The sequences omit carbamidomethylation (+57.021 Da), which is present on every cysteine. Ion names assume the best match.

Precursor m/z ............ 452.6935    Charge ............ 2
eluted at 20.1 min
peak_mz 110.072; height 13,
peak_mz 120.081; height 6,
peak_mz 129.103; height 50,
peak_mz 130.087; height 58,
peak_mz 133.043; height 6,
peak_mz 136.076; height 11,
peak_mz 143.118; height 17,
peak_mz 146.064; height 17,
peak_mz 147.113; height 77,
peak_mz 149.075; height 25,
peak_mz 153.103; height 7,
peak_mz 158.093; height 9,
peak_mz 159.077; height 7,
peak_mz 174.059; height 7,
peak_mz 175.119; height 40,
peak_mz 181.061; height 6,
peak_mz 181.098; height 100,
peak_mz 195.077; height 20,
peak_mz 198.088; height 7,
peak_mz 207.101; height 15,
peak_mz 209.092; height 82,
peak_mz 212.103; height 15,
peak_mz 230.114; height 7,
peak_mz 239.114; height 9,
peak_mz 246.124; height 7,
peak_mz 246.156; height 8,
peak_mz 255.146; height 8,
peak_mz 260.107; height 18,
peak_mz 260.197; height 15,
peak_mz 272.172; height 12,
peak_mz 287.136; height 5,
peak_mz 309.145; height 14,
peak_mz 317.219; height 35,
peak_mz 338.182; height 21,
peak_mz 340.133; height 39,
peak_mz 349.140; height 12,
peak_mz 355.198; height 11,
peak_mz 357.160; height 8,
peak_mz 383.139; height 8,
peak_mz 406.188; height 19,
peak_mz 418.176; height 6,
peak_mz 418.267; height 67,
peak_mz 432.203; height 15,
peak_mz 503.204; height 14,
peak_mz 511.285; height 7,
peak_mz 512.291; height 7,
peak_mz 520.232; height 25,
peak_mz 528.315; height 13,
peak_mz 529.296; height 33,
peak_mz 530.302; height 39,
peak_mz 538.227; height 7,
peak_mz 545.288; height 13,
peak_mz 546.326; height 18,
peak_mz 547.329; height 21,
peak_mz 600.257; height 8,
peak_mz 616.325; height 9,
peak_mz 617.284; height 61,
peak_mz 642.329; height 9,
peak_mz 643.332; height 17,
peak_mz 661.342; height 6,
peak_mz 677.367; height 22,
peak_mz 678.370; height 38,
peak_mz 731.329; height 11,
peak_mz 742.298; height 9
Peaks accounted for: y_5 at 617.284, y_1 at 175.119, y_4 at 520.232, y_3 at 406.188, a_2 at 260.107, a_1 at 146.064, y_5^2 at 309.145, y_4-NH3 at 503.204, y_6 at 731.329, y_1-NH3 at 158.093, a_3 at 357.160, y_5-NH3 at 600.257, y_2 at 246.156, b_1 at 174.059, immonium C(cam) at 133.043
Hits:
1. [Acetyl]-MNPNCAR, probability 0.99
Calculated mass: 903.3691 Da; Error: +3.7 ppm; Matched intensity: 20%; Bond coverage: 6 of 6; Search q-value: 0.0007; Source protein: LIM and SH3 domain protein 1 (Lasp1, Q61792); Species: Mus musculus
Likely interfering peptide: EPMQTGIK, 2+, precursor 452.24. Ions: y_1 at 147.113, y_2 at 260.197, y_3 at 317.219, y_4 at 418.267, y_5 at 546.326, y_6 at 677.367

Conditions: Sample from Mus musculus. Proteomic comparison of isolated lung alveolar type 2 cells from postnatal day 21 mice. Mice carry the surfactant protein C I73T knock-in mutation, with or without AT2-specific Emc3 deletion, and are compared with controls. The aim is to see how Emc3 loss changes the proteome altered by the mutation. Sample conditions: strain: C57BL/6J; material: isolated lung alveolar type 2 cells; genotype: Sftpc I73T knock-in (I73T/CreERT). Proteolysis was carried out with trypsin. Instrument = Q Exactive HF; fragmentation = HCD.